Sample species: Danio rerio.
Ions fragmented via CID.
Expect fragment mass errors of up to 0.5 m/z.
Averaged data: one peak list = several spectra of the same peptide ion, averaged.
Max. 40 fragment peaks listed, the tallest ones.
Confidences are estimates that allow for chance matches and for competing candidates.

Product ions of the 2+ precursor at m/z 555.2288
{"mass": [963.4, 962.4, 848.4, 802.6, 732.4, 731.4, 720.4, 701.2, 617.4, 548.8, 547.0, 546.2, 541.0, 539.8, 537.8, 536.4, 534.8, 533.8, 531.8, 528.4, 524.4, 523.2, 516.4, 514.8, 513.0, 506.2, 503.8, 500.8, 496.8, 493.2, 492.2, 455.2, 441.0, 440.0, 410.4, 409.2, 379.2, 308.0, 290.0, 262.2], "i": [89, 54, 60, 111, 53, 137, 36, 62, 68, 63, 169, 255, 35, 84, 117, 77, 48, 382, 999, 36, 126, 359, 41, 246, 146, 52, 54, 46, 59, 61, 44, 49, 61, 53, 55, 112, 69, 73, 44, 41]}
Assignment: M(+15.99)C(+57.02)ANAHFDK - 0.99
Modified residues: oxidation on M1 and carbamidomethylation on C2 | Elemental formula: C45H68N14O15S2 | Calculated mass: 1108.4430 Da | Matched intensity: 22% | Bond coverage: 7 of 8
Assigned peaks:
| m/z | ion |
|---|---|
| 262.2 | y2 |
| 308.0 | b2 |
| 379.2 | b3 |
| 409.2 | y3 |
| 493.2 | b4 |
| 528.4 | y4-H2O |
| 617.4 | y5 |
| 701.2 | b6 |
| 731.4 | y6 |
| 732.4 | y6 isotope |
| 802.6 | y7 |
| 848.4 | b7 |
| 962.4 | y8 |
| 963.4 | b8 |